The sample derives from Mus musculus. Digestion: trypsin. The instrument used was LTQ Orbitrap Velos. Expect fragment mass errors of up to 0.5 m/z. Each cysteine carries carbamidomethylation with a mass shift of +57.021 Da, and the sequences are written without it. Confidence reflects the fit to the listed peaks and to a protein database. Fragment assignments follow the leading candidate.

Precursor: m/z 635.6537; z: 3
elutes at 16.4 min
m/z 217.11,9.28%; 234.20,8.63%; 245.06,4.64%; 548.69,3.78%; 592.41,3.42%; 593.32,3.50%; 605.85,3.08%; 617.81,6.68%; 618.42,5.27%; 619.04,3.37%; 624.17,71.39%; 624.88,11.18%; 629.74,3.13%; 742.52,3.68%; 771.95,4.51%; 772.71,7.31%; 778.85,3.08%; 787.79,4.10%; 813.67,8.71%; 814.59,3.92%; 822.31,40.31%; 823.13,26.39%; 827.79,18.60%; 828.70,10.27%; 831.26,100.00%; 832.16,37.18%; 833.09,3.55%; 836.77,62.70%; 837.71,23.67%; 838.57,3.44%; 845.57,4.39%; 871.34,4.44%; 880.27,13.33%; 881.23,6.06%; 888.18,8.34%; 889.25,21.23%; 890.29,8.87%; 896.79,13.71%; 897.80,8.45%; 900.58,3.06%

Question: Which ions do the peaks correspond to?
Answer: 831.26 = y14++, 836.77 = b14++, 896.79 = y15++, 880.27 = b15++, 217.11 = a2+ or y2-NH3+, 813.67 = y7+, 234.20 = y2+, 618.42 = b5-NH3+, 245.06 = b2+, 771.95 = b13++, 845.57 = b7+, 814.59 = y7+ iso1, 742.52 = y6+, 900.58 = y8+

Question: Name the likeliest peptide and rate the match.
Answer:
- LMSFRPICSANHKESK (0.99)